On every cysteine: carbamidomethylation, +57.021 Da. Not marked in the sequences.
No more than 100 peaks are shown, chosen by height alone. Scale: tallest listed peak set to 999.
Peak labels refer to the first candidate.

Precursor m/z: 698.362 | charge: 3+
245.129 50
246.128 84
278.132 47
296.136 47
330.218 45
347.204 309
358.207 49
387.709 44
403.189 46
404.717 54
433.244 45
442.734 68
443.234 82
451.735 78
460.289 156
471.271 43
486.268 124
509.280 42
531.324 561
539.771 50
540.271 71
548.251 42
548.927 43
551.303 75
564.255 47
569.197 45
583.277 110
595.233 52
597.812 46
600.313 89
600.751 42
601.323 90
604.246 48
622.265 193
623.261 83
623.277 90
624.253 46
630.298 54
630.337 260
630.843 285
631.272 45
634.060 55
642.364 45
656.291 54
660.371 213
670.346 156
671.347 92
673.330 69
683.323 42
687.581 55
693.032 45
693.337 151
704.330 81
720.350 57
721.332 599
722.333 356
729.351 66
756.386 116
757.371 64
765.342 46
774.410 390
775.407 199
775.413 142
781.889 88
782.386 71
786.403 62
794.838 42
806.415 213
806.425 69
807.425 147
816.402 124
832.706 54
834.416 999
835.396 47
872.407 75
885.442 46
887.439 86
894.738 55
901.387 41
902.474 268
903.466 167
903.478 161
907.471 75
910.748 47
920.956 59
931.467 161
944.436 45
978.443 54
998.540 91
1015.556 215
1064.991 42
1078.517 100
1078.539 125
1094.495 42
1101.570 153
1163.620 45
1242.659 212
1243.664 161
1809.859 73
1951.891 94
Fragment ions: 347.204 -> y3+ | 460.289 -> y4+ | 531.324 -> y5+ | 660.371 -> y6+ | 774.410 -> y7+ | 387.709 -> y7++ | 902.474 -> y8+ | 451.735 -> y8++ | 1015.556 -> y9+ | 630.337 -> y11++ | 296.136 -> b3+ | 622.265 -> b5+ | 721.332 -> b6+ | 834.416 -> b7+ | 931.467 -> b8+ | 1078.539 -> b9+ | 539.771 -> b9++ | 781.889 -> b13++ | 642.364 -> y6-H2O+ | 885.442 -> y8-NH3+ | 442.734 -> y8-H2O++ | 998.540 -> y9-NH3+ | 1242.659 -> y11-NH3+ | 604.246 -> b5-H2O+ | 816.402 -> b7-H2O+ | 693.337 -> a6+ | 806.425 -> a7+ | 903.478 -> a8+ | 245.129 -> internal-PF | 486.268 -> internal-PFLQ | 600.313 -> internal-PFLQN | 630.843 -> y11++ isotope | 722.333 -> b6+ isotope | 775.407 -> y7+ isotope | 775.413 -> y7+ isotope | 782.386 -> b13++ isotope | 1243.664 -> y11-NH3+ isotope
Call: THGYYVLPFLQNEAITAR (secure)
Modified residues: none | Calculated monoisotopic mass: 2092.0742 Da | Organism: Caulobacter vibrioides | Precursor neutral mass: 2092.064 Da

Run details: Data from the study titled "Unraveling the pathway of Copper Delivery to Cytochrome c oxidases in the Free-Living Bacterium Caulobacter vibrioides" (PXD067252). The sample was prepared from Caulobacter vibrioides NA1000. Sample details: strain: NA1000; material: whole cells. For digestion, trypsin was used. Spectra from timsTOF Pro.